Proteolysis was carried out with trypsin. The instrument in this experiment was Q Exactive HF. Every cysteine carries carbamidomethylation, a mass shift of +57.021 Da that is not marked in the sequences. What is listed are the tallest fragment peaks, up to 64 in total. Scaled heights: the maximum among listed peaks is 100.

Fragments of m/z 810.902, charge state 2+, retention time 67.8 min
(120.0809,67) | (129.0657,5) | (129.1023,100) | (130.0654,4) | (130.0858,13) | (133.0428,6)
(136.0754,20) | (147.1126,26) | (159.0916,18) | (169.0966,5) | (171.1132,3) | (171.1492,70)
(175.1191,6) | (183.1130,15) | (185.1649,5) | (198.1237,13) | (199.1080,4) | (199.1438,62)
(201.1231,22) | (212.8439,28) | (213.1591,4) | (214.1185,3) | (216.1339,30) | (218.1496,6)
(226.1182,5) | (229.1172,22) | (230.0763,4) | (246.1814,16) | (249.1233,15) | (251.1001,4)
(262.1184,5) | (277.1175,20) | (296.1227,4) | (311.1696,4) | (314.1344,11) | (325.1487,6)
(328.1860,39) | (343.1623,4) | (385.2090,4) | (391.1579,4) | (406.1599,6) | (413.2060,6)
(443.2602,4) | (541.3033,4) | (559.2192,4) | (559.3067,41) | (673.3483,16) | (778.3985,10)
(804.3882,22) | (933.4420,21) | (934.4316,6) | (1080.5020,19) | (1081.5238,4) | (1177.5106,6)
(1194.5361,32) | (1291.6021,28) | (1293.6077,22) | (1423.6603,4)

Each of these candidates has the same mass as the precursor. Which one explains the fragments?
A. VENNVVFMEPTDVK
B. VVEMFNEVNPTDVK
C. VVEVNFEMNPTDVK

Final answer: C, VVEVNFEMNPTDVK. A count of matched b and y ions gives 6 for A, 7 for B and 12 for C.

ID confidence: very high
Ions assigned: 120.08 = Imm-F, 129.10 = y1-H2O, 130.09 = y1-NH3, 147.11 = y1, 171.11 = int PT-CO, 171.15 = a2, 199.11 = int PT, 199.14 = b2, 201.12 = int VE-CO, 214.12 = int VN, 229.12 = int VE, 246.18 = y2, 249.12 = int FE-CO, 262.12 = int NF, 277.12 = int FE, 296.12 = int PTD-H2O, 314.13 = int PTD, 325.15 = int EVN-H2O, 328.19 = b3, 343.16 = int EVN, 391.16 = int NFE, 541.30 = b5, 559.31 = y5, 673.35 = y6, 804.39 = y7, 933.44 = y8, 1080.50 = y9, 1177.51 = y10-NH3, 1194.54 = y10, 1293.61 = y11